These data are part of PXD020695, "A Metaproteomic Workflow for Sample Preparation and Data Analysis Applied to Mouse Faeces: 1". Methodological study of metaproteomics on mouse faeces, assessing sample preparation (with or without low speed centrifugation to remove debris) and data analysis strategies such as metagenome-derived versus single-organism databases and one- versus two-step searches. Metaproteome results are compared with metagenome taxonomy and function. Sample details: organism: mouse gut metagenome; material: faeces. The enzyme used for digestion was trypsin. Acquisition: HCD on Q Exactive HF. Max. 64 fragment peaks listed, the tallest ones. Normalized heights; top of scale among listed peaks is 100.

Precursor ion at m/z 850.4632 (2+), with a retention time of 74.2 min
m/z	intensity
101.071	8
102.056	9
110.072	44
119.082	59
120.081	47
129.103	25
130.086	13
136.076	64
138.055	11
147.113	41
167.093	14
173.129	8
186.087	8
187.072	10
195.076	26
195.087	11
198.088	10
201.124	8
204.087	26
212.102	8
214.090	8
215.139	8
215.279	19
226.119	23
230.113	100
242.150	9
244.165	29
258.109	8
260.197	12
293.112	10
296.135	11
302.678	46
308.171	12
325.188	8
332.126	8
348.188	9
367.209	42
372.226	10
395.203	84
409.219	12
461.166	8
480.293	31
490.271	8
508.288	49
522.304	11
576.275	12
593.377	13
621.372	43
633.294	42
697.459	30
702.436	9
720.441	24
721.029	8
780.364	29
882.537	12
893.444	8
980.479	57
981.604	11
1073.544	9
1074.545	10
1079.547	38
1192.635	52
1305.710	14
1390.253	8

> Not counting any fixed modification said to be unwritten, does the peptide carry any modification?
Negative.

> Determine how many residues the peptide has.
17 residues long.

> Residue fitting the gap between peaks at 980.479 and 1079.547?
The two peaks differ by 99.068; this matches valine (V), residue mass 99.068.

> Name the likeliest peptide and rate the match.
VTGHILVSLFGNGGNSK [almost certain]

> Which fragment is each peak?
110.072 is Imm-H, 120.081 is Imm-F, 129.103 is y(1)-H2O, 130.086 is y(1)-NH3, 147.113 is y(1), 167.093 is int. GH-CO, 173.129 is a(2), 195.087 is int. GH, 201.124 is b(2), 296.135 is int. TGH, 308.171 is int. GHI, 348.188 is y(3), 367.209 is a(4), 395.203 is b(4), 409.219 is int. TGHI, 480.293 is a(5), 508.288 is b(5), 576.275 is y(6), 593.377 is a(6), 621.372 is b(6), 633.294 is y(7), 702.436 is b(7)-H2O, 720.441 is b(7), 780.364 is y(8), 893.444 is y(9), 980.479 is y(10), 1079.547 is y(11), 1192.635 is y(12), 1305.710 is y(13)

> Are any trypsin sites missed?
None were missed.

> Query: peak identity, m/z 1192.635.
m/z: 1192.635 | Ion: y(12) | Description: the last 12 residues (LVSLFGNGGNSK), charge 1+

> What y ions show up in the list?
y1, y3, y6, y7, y8, y9, y10, y11, y12 and y13.